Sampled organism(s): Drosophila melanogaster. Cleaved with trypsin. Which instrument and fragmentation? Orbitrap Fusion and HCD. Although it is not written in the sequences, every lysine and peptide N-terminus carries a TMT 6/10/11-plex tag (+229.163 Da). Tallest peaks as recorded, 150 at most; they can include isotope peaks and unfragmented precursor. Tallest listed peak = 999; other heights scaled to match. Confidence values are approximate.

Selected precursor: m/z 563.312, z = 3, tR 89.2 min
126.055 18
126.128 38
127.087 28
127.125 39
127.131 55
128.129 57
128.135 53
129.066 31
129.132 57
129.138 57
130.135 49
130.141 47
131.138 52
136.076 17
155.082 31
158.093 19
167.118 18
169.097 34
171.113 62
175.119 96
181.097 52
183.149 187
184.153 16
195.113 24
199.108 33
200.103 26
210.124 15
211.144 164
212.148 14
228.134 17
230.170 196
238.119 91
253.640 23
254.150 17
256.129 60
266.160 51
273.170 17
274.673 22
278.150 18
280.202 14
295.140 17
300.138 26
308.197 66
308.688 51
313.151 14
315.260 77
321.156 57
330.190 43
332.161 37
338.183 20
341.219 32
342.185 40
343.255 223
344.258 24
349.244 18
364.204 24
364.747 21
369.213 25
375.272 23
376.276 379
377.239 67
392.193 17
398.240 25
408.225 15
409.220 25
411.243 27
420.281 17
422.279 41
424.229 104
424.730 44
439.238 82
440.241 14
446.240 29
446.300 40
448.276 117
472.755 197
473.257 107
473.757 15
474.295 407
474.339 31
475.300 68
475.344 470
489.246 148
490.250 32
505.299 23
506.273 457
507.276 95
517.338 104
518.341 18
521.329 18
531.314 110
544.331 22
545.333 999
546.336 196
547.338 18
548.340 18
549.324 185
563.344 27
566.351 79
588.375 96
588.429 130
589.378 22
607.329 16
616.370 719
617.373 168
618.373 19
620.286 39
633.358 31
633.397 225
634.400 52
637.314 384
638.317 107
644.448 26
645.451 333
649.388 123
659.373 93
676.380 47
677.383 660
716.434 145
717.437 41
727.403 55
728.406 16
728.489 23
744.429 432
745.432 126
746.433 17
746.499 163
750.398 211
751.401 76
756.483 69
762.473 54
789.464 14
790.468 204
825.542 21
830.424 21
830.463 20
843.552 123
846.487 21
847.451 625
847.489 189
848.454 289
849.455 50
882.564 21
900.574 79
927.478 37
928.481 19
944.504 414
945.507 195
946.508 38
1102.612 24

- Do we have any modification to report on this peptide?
  No, none to report.

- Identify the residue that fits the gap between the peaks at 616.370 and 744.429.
  A gap of 128.059 fits glutamine (Q), residue mass 128.059.

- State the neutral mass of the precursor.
  The value is 1686.914 Da, the product of (m/z − 1.00728) and 3.

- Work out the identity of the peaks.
  175.119  y1
338.183  y2
409.220  y3
506.273  y4
253.640  y4++
637.314  y5
750.398  y6
847.451  y7
424.229  y7++
944.504  y8
472.755  y8++
343.255  b1
474.295  b2
545.333  b3
616.370  b4
744.429  b5
158.093  y1-NH3
321.156  y2-NH3
392.193  y3-NH3
489.246  y4-NH3
620.286  y5-NH3
830.424  y7-NH3
927.478  y8-NH3
727.403  b5-NH3
315.260  a1
446.300  a2
517.338  a3
588.375  a4
716.434  a5
167.118  internal PP-CO
169.097  internal PA
183.149  internal PI-CO
195.113  internal PP
200.103  internal AQ
211.144  internal PI
300.138  internal MPA
308.197  internal PPI
332.161  internal PAY
342.185  internal PIM
439.238  internal PPIM
607.329  internal PPIMPA
136.076  Y immonium
230.170  whole tag
126.128  reporter ion
127.125  reporter ion
127.131  reporter ion
128.129  reporter ion
128.135  reporter ion
129.132  reporter ion
129.138  reporter ion
130.135  reporter ion
130.141  reporter ion
131.138  reporter ion
184.153  internal PI-CO 13C
212.148  internal PI 13C
344.258  b1 13C
424.730  y7++ 13C
440.241  internal PPIM 13C
473.257  y8++ 13C
473.757  y8++ 13C2
475.300  b2 13C
490.250  y4-NH3 13C
507.276  y4 13C
518.341  a3 13C
546.336  b3 13C
547.338  b3 13C2
589.378  a4 13C
617.373  b4 13C
618.373  b4 13C2
638.317  y5 13C
717.437  a5 13C
728.406  b5-NH3 13C
745.432  b5 13C
746.433  b5 13C2
751.401  y6 13C
848.454  y7 13C
849.455  y7 13C2
928.481  y8-NH3 13C
945.507  y8 13C
946.508  y8 13C2

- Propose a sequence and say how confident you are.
  LMAAQPPIMPAYR (99%)

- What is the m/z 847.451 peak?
  The ion at m/z 847.451 is y7, corresponding to the last 7 residues (PIMPAYR), charge 1+.

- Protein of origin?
  LD43650p (Mtch, Q9V3Y4), residues 257 to 269.